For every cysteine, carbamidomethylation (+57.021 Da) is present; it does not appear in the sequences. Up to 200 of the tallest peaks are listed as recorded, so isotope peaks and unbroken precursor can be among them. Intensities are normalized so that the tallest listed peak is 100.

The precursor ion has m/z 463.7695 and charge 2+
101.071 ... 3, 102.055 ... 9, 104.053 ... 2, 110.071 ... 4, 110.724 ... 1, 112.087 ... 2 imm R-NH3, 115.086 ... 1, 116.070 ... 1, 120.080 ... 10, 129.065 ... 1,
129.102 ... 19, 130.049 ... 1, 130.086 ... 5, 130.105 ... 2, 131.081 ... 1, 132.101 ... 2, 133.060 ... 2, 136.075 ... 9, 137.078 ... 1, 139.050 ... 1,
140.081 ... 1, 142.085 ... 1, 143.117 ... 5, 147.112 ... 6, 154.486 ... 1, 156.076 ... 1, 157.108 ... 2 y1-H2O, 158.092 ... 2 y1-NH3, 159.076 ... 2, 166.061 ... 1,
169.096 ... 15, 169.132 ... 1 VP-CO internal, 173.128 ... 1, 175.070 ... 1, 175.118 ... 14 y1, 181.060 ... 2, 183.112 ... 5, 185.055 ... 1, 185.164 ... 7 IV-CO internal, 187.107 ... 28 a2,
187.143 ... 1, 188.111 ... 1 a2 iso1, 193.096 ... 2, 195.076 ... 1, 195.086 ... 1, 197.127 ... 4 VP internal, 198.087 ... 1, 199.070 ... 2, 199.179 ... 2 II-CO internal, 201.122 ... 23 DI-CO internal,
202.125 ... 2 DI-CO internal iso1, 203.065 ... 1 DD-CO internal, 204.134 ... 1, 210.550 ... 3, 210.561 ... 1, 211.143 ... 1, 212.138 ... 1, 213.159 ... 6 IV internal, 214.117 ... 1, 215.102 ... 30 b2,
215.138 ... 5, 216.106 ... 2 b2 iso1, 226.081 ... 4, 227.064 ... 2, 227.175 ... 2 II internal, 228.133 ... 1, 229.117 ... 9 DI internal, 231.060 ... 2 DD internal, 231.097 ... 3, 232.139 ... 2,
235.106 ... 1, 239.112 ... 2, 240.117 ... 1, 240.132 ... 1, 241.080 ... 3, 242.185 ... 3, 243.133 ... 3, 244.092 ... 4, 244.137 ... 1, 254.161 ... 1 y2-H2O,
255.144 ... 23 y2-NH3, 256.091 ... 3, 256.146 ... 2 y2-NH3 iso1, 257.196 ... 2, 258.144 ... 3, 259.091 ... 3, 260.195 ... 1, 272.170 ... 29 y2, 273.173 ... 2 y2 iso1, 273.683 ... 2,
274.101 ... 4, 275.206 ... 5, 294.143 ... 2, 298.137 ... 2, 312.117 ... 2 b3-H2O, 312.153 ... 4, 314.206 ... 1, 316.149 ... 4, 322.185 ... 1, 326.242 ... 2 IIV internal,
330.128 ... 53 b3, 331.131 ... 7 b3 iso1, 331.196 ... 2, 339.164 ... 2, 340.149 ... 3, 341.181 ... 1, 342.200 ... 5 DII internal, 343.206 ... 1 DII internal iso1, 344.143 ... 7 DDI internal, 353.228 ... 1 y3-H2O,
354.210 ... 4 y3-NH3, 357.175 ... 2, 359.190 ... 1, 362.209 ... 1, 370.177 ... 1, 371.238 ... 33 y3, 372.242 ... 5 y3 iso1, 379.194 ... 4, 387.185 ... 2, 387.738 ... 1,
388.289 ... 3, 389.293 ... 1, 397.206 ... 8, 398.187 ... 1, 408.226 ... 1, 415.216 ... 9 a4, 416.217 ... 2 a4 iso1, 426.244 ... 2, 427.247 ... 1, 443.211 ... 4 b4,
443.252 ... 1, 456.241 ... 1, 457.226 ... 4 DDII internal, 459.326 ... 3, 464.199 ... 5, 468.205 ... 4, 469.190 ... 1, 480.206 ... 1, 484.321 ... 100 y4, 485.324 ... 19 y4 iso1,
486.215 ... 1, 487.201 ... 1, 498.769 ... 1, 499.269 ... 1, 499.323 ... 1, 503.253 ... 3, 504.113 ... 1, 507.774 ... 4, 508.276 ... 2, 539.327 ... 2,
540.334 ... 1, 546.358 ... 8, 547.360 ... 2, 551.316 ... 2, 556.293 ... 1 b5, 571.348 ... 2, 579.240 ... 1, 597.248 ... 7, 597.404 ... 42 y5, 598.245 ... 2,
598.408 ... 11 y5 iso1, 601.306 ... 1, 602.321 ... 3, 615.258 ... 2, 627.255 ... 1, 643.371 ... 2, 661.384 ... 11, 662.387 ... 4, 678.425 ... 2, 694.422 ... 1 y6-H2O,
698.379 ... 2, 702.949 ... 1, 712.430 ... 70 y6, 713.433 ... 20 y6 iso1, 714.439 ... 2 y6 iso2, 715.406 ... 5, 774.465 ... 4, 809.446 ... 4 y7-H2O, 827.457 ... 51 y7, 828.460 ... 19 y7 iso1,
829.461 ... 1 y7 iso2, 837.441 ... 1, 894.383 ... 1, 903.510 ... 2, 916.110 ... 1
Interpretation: VDDIIVPR (0.99)
Elemental formula: C41H71N11O13 | Bonds covered: 7 of 7 | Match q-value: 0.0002 | Protein match: Propionyl-CoA carboxylase beta chain, mitochondrial (LOC116286817, A0A6P8H929) | Location: 449-456 | Precursor neutral mass: 925.524 Da | Peptide ends: one end was not made by the enzyme

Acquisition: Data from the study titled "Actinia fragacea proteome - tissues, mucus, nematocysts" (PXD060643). Derived from Actinia fragacea. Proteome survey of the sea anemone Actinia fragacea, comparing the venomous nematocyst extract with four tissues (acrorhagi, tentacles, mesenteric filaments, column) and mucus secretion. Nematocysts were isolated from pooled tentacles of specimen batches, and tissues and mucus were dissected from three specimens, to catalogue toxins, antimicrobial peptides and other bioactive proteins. Sample conditions: extract: SDT buffer protein extract, trypsin digest. Digestion of the proteins employed trypsin. Spectra were acquired on Q Exactive HF.